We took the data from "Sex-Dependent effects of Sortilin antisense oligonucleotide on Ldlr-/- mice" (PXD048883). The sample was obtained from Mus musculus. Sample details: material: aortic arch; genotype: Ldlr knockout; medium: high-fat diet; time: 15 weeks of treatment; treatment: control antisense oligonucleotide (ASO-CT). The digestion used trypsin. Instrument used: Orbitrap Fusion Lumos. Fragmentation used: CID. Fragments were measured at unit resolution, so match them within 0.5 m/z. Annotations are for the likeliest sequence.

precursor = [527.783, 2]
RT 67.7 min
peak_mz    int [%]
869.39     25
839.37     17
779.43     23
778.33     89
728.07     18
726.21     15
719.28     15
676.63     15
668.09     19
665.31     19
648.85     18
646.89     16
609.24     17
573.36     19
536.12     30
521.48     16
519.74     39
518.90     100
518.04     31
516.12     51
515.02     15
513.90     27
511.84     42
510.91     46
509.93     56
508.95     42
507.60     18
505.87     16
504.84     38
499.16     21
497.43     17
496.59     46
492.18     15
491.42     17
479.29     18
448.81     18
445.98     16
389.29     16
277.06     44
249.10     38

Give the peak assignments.
| m/z | ion |
|---|---|
| 389.29 | y(3) +KNK |
| 536.12 | y(4) +M[Oxidation] |
| 665.31 | y(5) +E |
| 778.33 | y(6) +L |
| 277.06 | b(2) +YL |
| 249.10 | a(2) |
| 518.90 | precursor-H2O++ |
| 779.43 | y(6) isotope |

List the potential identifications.
- YLLEM[Oxidation]KNK (confidence 99%)

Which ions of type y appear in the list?
y3, y4, y5 and y6.

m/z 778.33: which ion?
m/z: 778.33 | Ion: y(6) | Description: the last 6 residues (LEMKNK), charge 1+

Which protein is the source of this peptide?
Unconventional myosin-Ib (Myo1b, P46735), residues 852 to 859.

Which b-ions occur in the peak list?
b2.